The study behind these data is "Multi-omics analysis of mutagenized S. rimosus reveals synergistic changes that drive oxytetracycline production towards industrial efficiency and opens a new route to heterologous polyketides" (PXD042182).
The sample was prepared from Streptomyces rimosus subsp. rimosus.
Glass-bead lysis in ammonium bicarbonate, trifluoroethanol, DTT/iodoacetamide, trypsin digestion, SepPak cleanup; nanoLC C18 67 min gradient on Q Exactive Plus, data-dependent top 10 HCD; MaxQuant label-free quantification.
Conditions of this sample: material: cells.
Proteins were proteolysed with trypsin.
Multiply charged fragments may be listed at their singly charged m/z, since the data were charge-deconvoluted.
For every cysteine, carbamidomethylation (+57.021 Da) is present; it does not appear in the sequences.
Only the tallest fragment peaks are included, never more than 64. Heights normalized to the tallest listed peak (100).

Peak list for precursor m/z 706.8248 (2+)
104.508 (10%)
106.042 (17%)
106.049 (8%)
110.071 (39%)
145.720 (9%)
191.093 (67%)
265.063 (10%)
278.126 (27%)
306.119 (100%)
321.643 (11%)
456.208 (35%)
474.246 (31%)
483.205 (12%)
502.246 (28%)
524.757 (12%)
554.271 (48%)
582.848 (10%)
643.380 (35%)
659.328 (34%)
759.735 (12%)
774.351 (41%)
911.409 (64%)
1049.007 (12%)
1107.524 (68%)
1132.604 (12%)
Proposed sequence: [Gln->pyro-Glu]-QGHPVHDNQNQR - probable
Modified residues: cyclisation to pyroglutamate on the N-terminus
Chemical formula: C57H85N23O20
Explained intensity: 68%
Bond coverage: 4 of 11
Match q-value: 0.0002
Species: Streptomyces rimosus
Observed mass: 1411.635 Da
Residues the ladder does not order: Q1-H3, P4-V5, N8-R12
Ion assignments:
H immonium	110.071
a3	278.126
b3	306.119
y7++	456.208
a5	474.246
b5	502.246
y9++	554.271
y5	659.328
y6	774.351
y7	911.409
y9	1107.524